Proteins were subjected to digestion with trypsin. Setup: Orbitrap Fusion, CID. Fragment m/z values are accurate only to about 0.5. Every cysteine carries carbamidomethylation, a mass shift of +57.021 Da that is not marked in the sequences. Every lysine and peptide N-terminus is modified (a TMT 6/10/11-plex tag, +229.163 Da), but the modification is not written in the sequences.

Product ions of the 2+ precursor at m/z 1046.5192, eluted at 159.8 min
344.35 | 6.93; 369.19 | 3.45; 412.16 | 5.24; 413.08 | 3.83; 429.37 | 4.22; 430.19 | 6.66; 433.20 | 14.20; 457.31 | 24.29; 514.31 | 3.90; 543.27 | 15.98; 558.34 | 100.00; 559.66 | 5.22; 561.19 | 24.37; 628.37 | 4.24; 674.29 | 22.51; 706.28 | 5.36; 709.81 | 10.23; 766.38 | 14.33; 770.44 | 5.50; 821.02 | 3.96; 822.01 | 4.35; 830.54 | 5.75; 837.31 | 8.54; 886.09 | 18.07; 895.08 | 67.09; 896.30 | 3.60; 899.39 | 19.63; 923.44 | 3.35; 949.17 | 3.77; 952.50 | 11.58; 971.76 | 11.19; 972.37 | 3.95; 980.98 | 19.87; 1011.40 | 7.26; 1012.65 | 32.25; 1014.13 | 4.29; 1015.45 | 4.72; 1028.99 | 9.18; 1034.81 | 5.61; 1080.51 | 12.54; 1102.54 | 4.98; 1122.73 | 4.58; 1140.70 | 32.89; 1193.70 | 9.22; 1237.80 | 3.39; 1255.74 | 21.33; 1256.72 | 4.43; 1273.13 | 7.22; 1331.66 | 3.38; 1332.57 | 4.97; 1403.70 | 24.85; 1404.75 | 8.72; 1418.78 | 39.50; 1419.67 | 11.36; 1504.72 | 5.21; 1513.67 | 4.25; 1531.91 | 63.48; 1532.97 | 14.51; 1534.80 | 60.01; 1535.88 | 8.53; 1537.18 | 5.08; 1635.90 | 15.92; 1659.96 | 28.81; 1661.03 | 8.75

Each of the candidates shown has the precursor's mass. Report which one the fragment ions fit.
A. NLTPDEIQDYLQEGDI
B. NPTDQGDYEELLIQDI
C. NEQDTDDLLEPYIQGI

The answer is A.

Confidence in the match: 99%
Ions assigned:
- 558.34: b3
- 1531.91: b11
- 1534.80: y13
- 1418.78: b10
- 1140.70: b8
- 1012.65: b7
- 1659.96: b12
- 561.19: y5
- 457.31: b2
- 674.29: y6
- 1255.74: b9
- 899.39: b6
- 543.27: y5-H2O
- 1635.90: y14
- 1532.97: b11 isotope
- 433.20: y4
- 1080.51: y9
- 952.50: y8
- 1419.67: b10 isotope
- 1193.70: y10
- 1661.03: b12 isotope
- 837.31: y7
- 1535.88: y13 isotope
- 344.35: b1
- 770.44: b5
- 1122.73: b8-H2O
- 1256.72: b9 isotope
- 1513.67: b11-H2O
- 429.37: a2
- 1237.80: b9-H2O